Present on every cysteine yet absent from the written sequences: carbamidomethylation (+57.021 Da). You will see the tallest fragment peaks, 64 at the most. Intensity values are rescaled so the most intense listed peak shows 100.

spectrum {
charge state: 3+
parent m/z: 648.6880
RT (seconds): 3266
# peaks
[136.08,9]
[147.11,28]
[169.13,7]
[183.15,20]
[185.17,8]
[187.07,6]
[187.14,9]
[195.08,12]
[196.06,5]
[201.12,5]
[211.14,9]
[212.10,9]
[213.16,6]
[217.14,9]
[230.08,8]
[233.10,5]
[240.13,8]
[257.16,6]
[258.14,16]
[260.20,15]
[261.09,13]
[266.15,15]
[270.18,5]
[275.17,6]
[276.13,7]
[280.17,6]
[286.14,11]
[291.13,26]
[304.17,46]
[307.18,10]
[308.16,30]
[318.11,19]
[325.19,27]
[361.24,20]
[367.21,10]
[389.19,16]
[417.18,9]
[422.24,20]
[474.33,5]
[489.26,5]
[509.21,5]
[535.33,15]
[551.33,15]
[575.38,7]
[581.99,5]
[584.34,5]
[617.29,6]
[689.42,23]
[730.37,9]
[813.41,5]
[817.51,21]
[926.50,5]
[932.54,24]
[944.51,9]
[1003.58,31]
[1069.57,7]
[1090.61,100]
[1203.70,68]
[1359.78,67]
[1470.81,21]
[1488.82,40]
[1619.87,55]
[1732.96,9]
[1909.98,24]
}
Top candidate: NPIMEGVLSADKNTITIK (confidence 99%)
Formula: C84H146N22O28S; Theoretical neutral mass: 1943.0398 Da; Precursor error: +1.2 ppm; Backbone bonds with an ion: 15 of 17; Source protein: Lipoprotein (TPHV1_20209, A0A0B7GVU3); Precursor neutral mass: 1943.042 Da; Stretches of unproven order: N1-P2, G6-V7
Annotated peaks: 147.11 y1; 260.20 y2; 361.24 y3; 474.33 y4; 575.38 y5; 689.42 y6; 817.51 y7; 932.54 y8; 1003.58 y9; 1090.61 y10; 1203.70 y11; 1359.78 y13; 1488.82 y14; 1619.87 y15; 1732.96 y16; 212.10 b2; 325.19 b3; 1470.81 y14-18; 195.08 b2-17; 307.18 b3-18; 308.16 b3-17; 183.15 internal-PI-28; 185.17 internal-VL-28; 187.07 internal-EG; 201.12 internal-LS; 211.14 internal-PI; 213.16 internal-VL; 233.10 internal-ME-28; 261.09 internal-ME; 270.18 internal-GVL; 286.14 internal-EGV; 318.11 internal-MEG; 417.18 internal-MEGV

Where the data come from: Experimental condition: organism: Treponema phagedenis; material: cell pellet. The peptides result from digestion with trypsin. Instrument for these spectra: Q Exactive.